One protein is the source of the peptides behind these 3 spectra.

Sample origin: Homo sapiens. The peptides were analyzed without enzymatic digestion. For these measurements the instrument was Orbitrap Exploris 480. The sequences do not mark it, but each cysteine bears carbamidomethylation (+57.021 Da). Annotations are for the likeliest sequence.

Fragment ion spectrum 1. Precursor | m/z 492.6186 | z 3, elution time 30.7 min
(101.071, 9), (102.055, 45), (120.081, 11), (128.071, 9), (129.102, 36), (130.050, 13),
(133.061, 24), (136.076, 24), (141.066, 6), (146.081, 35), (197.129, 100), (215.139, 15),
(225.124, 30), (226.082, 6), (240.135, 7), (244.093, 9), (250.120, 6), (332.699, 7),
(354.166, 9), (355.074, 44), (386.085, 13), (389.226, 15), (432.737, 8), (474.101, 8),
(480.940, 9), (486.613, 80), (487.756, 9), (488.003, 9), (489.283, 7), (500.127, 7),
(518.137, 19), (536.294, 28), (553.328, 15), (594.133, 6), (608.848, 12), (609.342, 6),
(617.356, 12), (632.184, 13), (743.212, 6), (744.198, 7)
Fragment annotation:
101.071 → immonium Q
102.055 → a1
120.081 → immonium F
215.139 → a2
225.124 → b2-H2O
332.699 → y5++
354.166 → b3-NH3
389.226 → y3
432.737 → y7++
486.613 → p-H2O+++
489.283 → y8++
536.294 → y4
553.328 → y9++
608.848 → y10-NH3++
617.356 → y10++
Rank 1: ELQKIAEKFSQR-(amid)
Confidence: 0.99

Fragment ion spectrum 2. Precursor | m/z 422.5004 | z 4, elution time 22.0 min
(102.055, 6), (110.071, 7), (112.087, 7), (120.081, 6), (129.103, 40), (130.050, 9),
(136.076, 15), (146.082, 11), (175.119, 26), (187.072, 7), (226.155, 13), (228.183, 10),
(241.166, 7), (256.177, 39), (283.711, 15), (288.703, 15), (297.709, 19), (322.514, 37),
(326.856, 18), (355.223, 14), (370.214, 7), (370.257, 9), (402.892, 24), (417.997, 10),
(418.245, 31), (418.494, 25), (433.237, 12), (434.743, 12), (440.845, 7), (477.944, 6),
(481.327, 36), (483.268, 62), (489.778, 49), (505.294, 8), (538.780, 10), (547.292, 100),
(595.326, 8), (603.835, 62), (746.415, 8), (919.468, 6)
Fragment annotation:
112.087 → immonium R-NH3
120.081 → b2-NH3++
136.076 → immonium Y
175.119 → y1
226.155 → int PK
228.183 → a2
241.166 → b4++
256.177 → b2
288.703 → b5-H2O++
297.709 → b5++
326.856 → y7+++
355.223 → b6++
402.892 → y9+++
417.997 → p-H2O++++
418.245 → p-NH3++++
418.494 → p-NH3++++ iso1
433.237 → y6++
477.944 → y11+++
481.327 → b4
489.778 → y7++
538.780 → y8-NH3++
547.292 → y8++
595.326 → y9-NH3++
603.835 → y9++
Rank 1: RVPKLDLKRQYDR
Confidence: 0.99

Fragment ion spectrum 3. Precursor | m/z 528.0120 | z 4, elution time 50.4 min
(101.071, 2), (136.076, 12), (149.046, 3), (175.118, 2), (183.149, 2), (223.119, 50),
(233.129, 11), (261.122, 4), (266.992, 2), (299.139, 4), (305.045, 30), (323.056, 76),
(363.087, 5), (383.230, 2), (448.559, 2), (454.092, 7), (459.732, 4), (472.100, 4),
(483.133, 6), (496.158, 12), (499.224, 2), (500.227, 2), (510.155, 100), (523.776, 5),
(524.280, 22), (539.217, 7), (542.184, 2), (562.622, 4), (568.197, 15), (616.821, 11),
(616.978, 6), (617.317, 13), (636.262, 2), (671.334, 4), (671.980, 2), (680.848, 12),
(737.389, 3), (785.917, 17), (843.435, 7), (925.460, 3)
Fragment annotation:
101.071 → immonium Q
136.076 → immonium Y
175.118 → y1
233.129 → a2
261.122 → b2
459.732 → y7++
523.776 → y8++
524.280 → y12+++
539.217 → b4
562.622 → y13+++
616.821 → y9++
616.978 → y14+++
617.317 → y14+++ iso1
636.262 → b5
671.334 → y15+++
680.848 → y10++
737.389 → y11++
785.917 → y12++
843.435 → y13++
Rank 1: PYYDPLQWKSSHFERR
Confidence: 0.99

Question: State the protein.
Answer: Secretogranin-1 (CHGB, P05060).

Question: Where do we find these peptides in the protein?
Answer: PYYDPLQWKSSHFERR (524-539), RVPKLDLKRQYDR (591-603), ELQKIAEKFSQR (665-676).

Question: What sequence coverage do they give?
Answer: 6% (41 of 677 residues).